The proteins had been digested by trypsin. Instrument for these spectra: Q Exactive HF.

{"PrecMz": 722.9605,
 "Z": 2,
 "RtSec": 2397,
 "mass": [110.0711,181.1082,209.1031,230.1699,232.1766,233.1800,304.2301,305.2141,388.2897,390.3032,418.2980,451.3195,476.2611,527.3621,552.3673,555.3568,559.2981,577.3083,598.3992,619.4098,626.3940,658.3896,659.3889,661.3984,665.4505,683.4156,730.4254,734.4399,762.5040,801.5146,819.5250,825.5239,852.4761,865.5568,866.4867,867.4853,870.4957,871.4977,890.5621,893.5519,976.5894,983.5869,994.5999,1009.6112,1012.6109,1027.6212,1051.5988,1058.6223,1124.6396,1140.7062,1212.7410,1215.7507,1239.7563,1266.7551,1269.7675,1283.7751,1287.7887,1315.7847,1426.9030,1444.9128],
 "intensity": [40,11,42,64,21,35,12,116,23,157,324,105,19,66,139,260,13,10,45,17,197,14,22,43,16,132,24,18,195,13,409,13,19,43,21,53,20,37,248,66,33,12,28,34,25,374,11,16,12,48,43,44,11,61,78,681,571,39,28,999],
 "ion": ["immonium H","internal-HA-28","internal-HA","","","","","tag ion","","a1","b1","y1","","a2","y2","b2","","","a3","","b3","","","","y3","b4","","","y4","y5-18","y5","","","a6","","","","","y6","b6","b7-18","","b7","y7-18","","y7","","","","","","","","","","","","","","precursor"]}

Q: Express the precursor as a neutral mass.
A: Applying (m/z − 1.00728) × 2 yields 1443.906 Da.

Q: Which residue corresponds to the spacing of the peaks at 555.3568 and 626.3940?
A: The difference is 71.0372, which corresponds to alanine (A), residue mass 71.0371.

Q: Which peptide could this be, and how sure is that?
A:
1. [+304.2071]-IHAGPITK[+304.2071] (confidence 99%)

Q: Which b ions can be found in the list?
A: b1, b2, b3, b4, b6 and b7.